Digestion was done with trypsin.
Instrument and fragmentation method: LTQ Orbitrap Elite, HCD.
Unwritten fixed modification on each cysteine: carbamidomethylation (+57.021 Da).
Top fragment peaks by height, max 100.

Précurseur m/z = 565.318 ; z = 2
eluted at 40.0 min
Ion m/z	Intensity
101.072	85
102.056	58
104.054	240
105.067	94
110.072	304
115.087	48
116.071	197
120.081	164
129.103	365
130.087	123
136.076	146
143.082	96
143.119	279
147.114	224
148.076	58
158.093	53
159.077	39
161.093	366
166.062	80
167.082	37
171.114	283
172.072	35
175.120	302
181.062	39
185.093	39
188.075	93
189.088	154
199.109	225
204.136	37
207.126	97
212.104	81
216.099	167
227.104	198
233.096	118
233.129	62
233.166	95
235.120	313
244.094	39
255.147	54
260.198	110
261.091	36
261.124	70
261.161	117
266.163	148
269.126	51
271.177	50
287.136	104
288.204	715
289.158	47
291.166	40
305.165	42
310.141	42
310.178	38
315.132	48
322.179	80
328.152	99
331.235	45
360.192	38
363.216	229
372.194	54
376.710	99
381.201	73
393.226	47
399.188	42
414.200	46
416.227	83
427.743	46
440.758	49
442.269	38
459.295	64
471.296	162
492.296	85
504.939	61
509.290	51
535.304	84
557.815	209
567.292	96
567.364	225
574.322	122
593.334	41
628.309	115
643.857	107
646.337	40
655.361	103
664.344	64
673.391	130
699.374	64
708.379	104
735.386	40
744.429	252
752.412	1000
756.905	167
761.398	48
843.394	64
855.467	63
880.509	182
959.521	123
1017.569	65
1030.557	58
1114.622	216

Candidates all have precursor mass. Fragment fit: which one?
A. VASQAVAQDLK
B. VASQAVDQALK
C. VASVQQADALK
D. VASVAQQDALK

(B)
b and y ion matches: 8 for A, 10 for B, 6 for C and 7 for D.

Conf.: 99%
Marked peaks: 147.11 = y1, 260.20 = y2, 331.24 = y3, 459.30 = y4, 574.32 = y5, 673.39 = y6, 744.43 = y7, 959.52 = y9, 1030.56 = y10, 171.11 = b2, 129.10 = y1-H2O, 130.09 = y1-NH3, 442.27 = y4-NH3, 855.47 = y8-NH3, 427.74 = y8-H2O++, 143.12 = a2, 101.07 = imm Q